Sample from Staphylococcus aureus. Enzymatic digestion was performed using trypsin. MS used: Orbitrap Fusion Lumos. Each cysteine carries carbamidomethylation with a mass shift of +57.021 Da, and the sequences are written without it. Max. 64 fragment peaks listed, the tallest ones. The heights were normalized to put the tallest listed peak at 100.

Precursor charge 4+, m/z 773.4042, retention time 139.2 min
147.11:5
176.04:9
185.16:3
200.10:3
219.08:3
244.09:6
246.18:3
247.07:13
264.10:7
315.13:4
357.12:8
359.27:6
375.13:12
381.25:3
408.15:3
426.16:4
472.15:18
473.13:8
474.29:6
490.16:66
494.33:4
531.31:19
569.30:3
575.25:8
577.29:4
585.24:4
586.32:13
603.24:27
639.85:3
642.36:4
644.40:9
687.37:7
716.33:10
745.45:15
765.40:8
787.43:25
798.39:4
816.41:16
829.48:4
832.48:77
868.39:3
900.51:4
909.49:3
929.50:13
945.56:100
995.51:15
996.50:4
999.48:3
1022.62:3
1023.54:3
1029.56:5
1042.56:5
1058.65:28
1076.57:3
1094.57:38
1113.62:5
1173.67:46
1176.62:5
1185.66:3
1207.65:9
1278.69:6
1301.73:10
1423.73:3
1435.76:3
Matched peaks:
- y5, 577.29
- y7, 787.43
- y8, 900.51
- y9, 1029.56
- y10, 1176.62
- b9, 1022.62
- a2, 185.16
Matches:
  VILNDILQISSEVDEM[+15.9949]VFELPITATER [0.60]
Observed mass: 3089.588 Da